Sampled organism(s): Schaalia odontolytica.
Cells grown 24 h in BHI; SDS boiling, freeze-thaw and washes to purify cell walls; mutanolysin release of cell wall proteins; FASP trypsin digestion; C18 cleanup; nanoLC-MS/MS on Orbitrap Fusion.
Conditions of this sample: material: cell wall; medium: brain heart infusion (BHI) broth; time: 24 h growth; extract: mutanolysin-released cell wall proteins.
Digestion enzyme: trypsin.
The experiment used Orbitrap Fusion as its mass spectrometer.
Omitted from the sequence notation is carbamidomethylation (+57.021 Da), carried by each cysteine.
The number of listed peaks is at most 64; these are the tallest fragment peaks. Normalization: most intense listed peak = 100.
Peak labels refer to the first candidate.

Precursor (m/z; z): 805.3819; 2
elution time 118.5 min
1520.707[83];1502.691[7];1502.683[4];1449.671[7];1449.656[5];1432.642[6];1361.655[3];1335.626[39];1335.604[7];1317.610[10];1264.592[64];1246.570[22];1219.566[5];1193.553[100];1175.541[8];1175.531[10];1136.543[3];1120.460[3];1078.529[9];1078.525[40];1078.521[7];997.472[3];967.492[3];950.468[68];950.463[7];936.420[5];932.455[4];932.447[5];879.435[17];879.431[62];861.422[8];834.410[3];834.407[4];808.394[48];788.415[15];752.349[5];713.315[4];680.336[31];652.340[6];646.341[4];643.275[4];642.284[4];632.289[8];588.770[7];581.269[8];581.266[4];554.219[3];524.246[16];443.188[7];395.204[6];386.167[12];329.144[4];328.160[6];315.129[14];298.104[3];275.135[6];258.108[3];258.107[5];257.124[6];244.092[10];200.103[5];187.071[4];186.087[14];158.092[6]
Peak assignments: y3 +NAA at 275.135, b4 at 395.204, b5 +E at 524.246, b6 +G at 581.269, b7 +V at 680.336, b8 +Q at 808.394, b9 +A at 879.431, b10 +A at 950.468, b11 +Q at 1078.529, b12 +D at 1193.553, b13 +A at 1264.592, b14 +A at 1335.626, b15 +N at 1449.671, b16 +A at 1520.707, y3-H2O at 257.124, y3-NH3 at 258.108, y4-H2O at 328.160, y4-NH3 at 329.144, y7-H2O at 642.284, y8-H2O at 713.315, b9-H2O at 861.422, b10-H2O at 932.455, b12-H2O at 1175.541, b12-NH3++ at 588.770, b13-H2O at 1246.570, b14-H2O at 1317.610, b15-NH3 at 1432.642, b16-H2O at 1502.691, b16-NH3++ at 752.349, a7 at 652.340, internal-AN-CO at 158.092, internal-AN at 186.087, internal-EG at 187.071, internal-QA at 200.103, internal-QD at 244.092, internal-AQD at 315.129, internal-AAQD at 386.167
Leading candidate: TGVHEGVQAAQDAANAA [99%]
PTMs: none | Elemental formula: C65H104N22O26 | Monoisotopic mass: 1608.7492 Da | Backbone bonds with an ion: 13 of 16 | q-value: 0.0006 | Order not fixed by the main ion series: T1-H4